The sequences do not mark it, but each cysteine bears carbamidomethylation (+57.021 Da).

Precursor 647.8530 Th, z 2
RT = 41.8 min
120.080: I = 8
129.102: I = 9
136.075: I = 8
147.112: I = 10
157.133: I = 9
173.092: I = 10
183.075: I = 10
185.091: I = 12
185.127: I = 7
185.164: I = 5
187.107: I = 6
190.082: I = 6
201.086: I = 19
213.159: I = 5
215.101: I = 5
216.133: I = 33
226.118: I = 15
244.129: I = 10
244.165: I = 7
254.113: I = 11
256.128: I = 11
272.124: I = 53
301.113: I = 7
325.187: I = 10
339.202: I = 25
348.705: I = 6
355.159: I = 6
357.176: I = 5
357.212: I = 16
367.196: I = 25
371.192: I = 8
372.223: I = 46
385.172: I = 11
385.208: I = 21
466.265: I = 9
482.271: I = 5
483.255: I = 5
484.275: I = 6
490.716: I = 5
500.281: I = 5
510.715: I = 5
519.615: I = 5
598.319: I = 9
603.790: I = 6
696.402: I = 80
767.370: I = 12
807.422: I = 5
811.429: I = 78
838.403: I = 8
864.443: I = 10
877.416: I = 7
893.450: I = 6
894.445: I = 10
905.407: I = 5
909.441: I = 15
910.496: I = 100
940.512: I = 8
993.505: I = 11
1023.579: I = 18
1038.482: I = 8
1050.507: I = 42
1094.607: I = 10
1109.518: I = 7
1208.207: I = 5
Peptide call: EAAIVDPVQPQK [0.99]
Modifications: none
Chemical formula: C57H95N15O19
Error: -1.1 ppm
Bond coverage: 8 of 11
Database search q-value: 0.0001
Stretches of unproven order: E1-A2, P7-V8, P10-Q11
Annotated peaks: 129.102 = y1-18 | 147.112 = y1 | 157.133 = int. AI-28 | 173.092 = a2 | 183.075 = b2-18 | 185.127 = int. AI | 185.164 = int. IV-28 | 187.107 = int. VD-28 | 201.086 = b2 | 213.159 = int. IV | 215.101 = int. VD | 226.118 = int. QP | 244.129 = a3 | 254.113 = b3-18 | 272.124 = b3 | 325.187 = int. PVQ | 348.705 = y6^2+ | 357.212 = a4 | 367.196 = b4-18 | 372.223 = y3 | 385.208 = b4 | 466.265 = b5-18 | 482.271 = y4-18 | 483.255 = y4-17 | 484.275 = b5 | 500.281 = y4 | 696.402 = y6 | 811.429 = y7 | 910.496 = y8 | 1023.579 = y9

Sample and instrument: Organism: Homo sapiens. Protein cleavage by trypsin. Measured on Orbitrap Fusion Lumos (HCD).